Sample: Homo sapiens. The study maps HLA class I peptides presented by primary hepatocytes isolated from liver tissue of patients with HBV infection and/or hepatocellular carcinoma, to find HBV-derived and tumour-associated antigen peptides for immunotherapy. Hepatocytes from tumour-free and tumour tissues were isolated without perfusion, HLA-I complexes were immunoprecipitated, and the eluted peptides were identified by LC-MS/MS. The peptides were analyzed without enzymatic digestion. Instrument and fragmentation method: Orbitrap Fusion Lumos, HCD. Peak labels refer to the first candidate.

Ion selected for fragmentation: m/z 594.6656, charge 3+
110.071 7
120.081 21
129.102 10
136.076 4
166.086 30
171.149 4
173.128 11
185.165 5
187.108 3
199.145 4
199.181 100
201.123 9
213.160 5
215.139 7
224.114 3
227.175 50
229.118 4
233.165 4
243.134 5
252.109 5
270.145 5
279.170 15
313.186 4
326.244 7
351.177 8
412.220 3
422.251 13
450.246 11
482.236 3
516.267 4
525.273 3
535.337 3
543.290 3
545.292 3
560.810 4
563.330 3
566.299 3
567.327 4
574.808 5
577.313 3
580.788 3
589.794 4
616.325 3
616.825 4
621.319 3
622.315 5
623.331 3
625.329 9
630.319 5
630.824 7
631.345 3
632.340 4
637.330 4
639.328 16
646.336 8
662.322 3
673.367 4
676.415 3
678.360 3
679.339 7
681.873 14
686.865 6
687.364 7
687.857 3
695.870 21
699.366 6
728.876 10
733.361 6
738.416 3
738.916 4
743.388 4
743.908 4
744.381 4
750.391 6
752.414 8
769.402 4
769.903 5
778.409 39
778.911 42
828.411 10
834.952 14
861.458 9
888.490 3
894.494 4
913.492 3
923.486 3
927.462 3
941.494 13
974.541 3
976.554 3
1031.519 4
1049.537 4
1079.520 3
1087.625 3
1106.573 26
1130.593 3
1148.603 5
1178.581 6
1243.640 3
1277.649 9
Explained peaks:
- y1 +F, 166.086
- y2 +L, 279.170
- y8, 894.494
- y10 +PD, 1106.573
- y11 +H, 1243.640
- y11²⁺, 622.315
- y12²⁺ +N, 679.339
- y13²⁺ +V, 728.876
- y14²⁺ +V, 778.409
- y15²⁺ +L, 834.952
- b2 +LL, 227.175
- b3 +V, 326.244
- b6 +VNH, 676.415
- b8 +PD, 888.490
- b10 +AK, 1087.625
- b14²⁺, 752.414
- y14-H2O²⁺, 769.402
- y14-NH3²⁺, 769.903
- a2, 199.181
- internal VV-CO, 171.149
- internal TV-CO, 173.128
- internal LV-CO, 185.165
- internal VV, 199.145
- internal TV, 201.123
- internal LV, 213.160
- internal EL-CO, 215.139
- internal NH-CO, 224.114
- internal VE, 229.118
- internal EL, 243.134
- internal NH, 252.109
- internal VVN, 313.186
- internal VNH, 351.177
- internal PDAK, 412.220
- internal VVNH, 450.246
- imm. H, 110.071
- imm. F, 120.081
- y14²⁺+i, 778.911
Proposed peptide: LLVVNHPDAKSTVELF, probability 0.99
Modified residues: none | Formula: C82H132N20O24 | Theoretical neutral mass: 1780.9723 Da | Explained intensity: 60% | Cleavages seen: 10 of 15